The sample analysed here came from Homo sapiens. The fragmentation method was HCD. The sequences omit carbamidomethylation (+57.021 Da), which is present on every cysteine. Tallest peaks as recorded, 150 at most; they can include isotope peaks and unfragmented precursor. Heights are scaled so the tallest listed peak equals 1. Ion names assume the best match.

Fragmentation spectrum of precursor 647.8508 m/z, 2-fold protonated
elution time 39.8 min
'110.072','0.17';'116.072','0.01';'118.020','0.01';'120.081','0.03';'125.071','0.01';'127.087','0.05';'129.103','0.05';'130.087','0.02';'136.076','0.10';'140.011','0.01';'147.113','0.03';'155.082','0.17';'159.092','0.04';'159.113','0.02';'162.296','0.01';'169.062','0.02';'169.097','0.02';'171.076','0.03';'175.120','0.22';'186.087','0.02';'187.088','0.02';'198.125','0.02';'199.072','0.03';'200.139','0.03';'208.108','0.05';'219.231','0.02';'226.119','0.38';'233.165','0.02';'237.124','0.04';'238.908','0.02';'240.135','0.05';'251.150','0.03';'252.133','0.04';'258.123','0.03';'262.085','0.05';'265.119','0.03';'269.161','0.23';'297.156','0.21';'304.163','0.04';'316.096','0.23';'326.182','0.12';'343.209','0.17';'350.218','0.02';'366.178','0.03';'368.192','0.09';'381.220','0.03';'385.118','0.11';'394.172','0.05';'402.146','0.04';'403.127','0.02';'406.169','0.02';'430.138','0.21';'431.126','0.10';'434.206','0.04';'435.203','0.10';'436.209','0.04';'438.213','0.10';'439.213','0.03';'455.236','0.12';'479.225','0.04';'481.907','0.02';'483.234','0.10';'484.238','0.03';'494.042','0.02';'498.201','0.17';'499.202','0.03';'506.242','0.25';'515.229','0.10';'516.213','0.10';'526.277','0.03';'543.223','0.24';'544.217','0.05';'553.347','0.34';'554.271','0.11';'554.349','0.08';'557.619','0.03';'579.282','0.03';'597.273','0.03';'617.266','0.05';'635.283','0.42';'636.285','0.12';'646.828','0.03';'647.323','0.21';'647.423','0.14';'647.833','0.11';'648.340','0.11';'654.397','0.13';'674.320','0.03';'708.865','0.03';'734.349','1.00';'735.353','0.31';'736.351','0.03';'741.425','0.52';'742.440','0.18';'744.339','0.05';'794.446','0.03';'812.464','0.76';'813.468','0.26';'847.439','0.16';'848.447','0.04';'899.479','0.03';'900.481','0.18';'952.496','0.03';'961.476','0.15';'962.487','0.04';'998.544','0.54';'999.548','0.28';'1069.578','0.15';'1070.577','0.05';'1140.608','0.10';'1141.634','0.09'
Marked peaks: y1 175.120 | y3 343.209 | y5 553.347 | y6 654.397 | y7 741.425 | y8 812.464 | y9 998.544 | y10 1069.578 | y11 1140.608 | b2 155.082 | b3 226.119 | b4 297.156 | b5 483.234 | b6 554.271 | b10 952.496 | y3-NH3 326.182 | y8-H2O 794.446 | b3-H2O 208.108 | a2 127.087 | a3 198.125 | a4 269.161 | a6 526.277 | int(PA) 169.097 | int(PAA) 240.135 | int(AW) 258.123 | W immonium 159.092 | b5 13C 484.238 | y5 13C 554.349 | y8 13C 813.468 | y9 13C 999.548 | y10 13C 1070.577
What it could be:
  GPAAWASTPIPAR: 99%
Formula: C59H91N17O16 | Calculated monoisotopic mass: 1293.6830 Da | Matched intensity: 43% | Protein: Transmembrane protein PVRIG (PVRIG, Q6DKI7) | Protein positions: 270-282 | Measured neutral mass: 1293.687 Da